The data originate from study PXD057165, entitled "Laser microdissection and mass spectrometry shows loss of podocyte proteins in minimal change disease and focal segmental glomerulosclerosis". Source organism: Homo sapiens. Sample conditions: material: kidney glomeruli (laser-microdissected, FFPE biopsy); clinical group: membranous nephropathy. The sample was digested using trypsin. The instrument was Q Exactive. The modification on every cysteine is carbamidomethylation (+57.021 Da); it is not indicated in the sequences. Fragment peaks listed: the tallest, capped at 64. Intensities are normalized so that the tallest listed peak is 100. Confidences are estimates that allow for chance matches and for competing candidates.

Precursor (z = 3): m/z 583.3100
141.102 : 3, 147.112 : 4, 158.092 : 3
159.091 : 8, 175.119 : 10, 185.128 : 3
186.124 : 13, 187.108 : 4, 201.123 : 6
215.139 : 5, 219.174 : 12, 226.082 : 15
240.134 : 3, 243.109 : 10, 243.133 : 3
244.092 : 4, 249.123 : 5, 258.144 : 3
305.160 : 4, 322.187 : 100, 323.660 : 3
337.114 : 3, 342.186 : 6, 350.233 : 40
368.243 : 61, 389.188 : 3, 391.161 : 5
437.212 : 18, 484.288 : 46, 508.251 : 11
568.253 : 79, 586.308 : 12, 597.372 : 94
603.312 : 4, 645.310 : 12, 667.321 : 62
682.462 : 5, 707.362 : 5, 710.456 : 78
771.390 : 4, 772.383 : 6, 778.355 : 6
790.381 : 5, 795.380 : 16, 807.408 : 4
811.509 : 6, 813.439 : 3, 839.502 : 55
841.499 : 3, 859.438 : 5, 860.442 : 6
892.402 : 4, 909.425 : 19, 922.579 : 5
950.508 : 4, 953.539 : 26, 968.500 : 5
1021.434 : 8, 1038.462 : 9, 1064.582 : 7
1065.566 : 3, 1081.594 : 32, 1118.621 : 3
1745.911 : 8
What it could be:
1) IRVDIIENQVMDFR - 99%
Molecular formula: C76H126N22O23S | Error: -0.3 ppm | Share of listed intensity explained: 71% | Backbone bonds with an ion: 10 of 13 | Source protein: Glutathione S-transferase Mu 3 (GSTM3, P21266) | Organism: Homo sapiens | Order not shown by the fragments: I1-D4
Assignments:
m/z 158.092: y1-17
m/z 175.119: y1
m/z 215.139: internal IE-28
m/z 226.082: internal EN-18
m/z 243.109: internal NQ
m/z 243.133: internal IE
m/z 244.092: internal EN
m/z 305.160: y2-17
m/z 322.187: y2
m/z 389.188: y6-18(2+)
m/z 437.212: y3
m/z 484.288: b4
m/z 568.253: y4
m/z 597.372: b5
m/z 667.321: y5
m/z 682.462: a6
m/z 710.456: b6
m/z 778.355: y6-17
m/z 795.380: y6
m/z 839.502: b7
m/z 892.402: y7-17
m/z 909.425: y7
m/z 953.539: b8
m/z 1021.434: y8-17
m/z 1038.462: y8
m/z 1064.582: b9-17
m/z 1081.594: b9